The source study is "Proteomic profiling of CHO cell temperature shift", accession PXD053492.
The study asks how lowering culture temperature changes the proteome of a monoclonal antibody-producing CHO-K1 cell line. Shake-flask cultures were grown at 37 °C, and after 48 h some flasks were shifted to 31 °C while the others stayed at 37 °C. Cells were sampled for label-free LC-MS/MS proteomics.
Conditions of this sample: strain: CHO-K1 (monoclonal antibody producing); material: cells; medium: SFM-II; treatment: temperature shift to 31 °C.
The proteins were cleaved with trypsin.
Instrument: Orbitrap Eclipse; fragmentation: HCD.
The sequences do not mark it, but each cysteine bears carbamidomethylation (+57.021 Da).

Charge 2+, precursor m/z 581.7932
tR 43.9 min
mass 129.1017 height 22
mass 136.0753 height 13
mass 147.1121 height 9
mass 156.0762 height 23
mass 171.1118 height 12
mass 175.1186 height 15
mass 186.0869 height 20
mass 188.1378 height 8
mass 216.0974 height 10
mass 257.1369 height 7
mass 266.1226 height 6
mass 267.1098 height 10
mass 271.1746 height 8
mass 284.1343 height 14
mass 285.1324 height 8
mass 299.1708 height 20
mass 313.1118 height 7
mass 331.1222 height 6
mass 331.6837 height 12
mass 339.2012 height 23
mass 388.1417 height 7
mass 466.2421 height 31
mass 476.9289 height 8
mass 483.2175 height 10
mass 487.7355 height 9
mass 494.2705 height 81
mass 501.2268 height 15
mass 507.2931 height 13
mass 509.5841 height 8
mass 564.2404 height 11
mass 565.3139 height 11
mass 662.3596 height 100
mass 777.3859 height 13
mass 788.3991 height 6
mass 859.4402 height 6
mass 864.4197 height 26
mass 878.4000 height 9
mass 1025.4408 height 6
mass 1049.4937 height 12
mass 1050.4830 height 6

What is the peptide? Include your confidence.
LGQSDPAPLQH (confidence 0.99)

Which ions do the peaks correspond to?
[(156.0762, "y(1)"), (171.1118, "b(2)"), (186.0869, "int. GQ"), (216.0974, "int. QS"), (266.1226, "y(2)-H2O"), (267.1098, "y(2)-NH3"), (271.1746, "a(3)"), (284.1343, "y(2)"), (299.1708, "b(3)"), (313.1118, "int. QSD-H2O"), (331.1222, "int. QSD"), (331.6837, "y(6)++"), (339.2012, "int. PLQ"), (388.1417, "int. GQSD"), (483.2175, "b(5)-H2O"), (487.7355, "y(9)-H2O++"), (494.2705, "y(4)"), (501.2268, "b(5)"), (507.2931, "int. PAPLQ"), (662.3596, "y(6)"), (777.3859, "y(7)"), (864.4197, "y(8)"), (1049.4937, "y(10)")]

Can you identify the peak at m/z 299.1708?
The ion b(3) gives the peak at m/z 299.1708; it corresponds to the first 3 residues (LGQ), charge 1+.

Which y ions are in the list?
y1, y2, y4, y6, y7, y8 and y10.

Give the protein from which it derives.
Transketolase (Tkt, G3GUU5), residues 187 to 197.